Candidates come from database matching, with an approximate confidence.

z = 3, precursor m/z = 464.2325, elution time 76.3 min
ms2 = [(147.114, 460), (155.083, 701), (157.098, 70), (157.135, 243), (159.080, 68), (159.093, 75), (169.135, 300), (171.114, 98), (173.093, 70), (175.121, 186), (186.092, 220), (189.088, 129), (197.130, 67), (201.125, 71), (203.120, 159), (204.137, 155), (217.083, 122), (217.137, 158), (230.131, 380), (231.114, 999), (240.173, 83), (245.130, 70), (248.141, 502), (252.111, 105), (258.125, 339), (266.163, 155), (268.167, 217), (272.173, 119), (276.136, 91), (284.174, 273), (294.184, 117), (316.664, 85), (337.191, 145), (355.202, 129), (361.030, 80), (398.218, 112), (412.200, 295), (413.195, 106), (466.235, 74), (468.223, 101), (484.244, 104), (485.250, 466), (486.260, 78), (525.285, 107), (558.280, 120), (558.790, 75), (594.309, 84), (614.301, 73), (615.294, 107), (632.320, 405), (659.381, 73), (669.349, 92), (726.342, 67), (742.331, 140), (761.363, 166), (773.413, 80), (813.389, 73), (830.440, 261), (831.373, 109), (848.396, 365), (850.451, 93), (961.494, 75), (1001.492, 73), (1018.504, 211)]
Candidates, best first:
1. QFPGLSEFSNHK (firm, 99%)
PTMs: none
Monoisotopic mass: 1389.6677 Da
Precursor error: +5.7 ppm
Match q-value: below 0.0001
Protein match: Hydroxymethylglutaryl-CoA synthase (HMG-S_Bm, A5A798)
Protein positions: 280-291
Taxon: Bombyx mori
Measured neutral mass: 1389.676 Da
Order not shown by the fragments: Q1-F2, G4-L5
Explained peaks: 248.141 (a2), 485.250 (y4), 147.114 (y1), 632.320 (y5), 848.396 (y7), 258.125 (b2-H2O), 412.200 (b4-H2O), 284.174 (y2), 268.167 (int(PGL)), 1018.504 (y9), 761.363 (y6), 266.163 (y2-H2O), 355.202 (int(PGLS)), 558.280 (y10++), 398.218 (y3), 831.373 (y7-NH3), 615.294 (y5-NH3), 525.285 (b5-H2O), 484.244 (int(PGLSE)), 468.223 (y4-NH3), 276.136 (b2), 316.664 (y5++)

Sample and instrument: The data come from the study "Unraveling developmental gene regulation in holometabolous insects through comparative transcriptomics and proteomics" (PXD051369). The origin of the sample is Bombyx mori. The sample: material: whole animal; time: egg, freshly laid (white); stage: egg. Proteolytic enzyme: trypsin. Spectra were acquired by HCD fragmentation; the instrument was Orbitrap Exploris 480.